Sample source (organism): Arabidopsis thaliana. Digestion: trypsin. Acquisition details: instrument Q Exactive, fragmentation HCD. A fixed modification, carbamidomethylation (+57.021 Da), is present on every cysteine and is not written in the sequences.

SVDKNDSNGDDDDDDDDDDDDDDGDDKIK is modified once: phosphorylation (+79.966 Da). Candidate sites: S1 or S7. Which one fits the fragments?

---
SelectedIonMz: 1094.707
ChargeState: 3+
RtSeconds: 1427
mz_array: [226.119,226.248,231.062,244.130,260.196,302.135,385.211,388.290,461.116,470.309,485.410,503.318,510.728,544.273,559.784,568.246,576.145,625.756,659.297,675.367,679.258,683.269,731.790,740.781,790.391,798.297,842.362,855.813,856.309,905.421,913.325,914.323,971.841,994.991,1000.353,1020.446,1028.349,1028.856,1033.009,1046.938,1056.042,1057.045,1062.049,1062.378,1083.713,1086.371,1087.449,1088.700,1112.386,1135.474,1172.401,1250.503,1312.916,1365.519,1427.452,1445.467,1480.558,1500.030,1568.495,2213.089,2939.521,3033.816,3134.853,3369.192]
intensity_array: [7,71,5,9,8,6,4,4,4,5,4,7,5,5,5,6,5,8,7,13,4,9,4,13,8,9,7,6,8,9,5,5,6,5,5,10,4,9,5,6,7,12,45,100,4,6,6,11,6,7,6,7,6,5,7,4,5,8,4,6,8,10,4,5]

b3+ at 302.135, b5+ at 544.273 and b6+ at 659.297: consistent with S7, not with S1. S7 carries the modification: SVDKNDS[Phospho]NGDDDDDDDDDDDDDDGDDKIK.

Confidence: high, 99%
Fragment matches:
260.20  y2+
302.14  b3+
388.29  y3+
461.12  int. DDDD
503.32  y4+
510.73  y9++
544.27  b5+
568.25  y10++
625.76  y11++
659.30  b6+
675.37  y6+
683.27  y12++
740.78  y13++
790.39  y7+
798.30  y14++
842.36  b8-H3PO4+
855.81  y15++
856.31  y15++ iso1
905.42  y8+
913.33  y16++
1020.45  y9+
1028.35  y18++
1028.86  y18++ iso1
1062.05  parent-H3PO4+++
1062.38  parent-H3PO4+++ iso1
1088.70  parent-H2O+++
1112.39  b10+
1135.47  y10+
1250.50  y11+
1365.52  y12+
1480.56  y13+
1568.50  b28++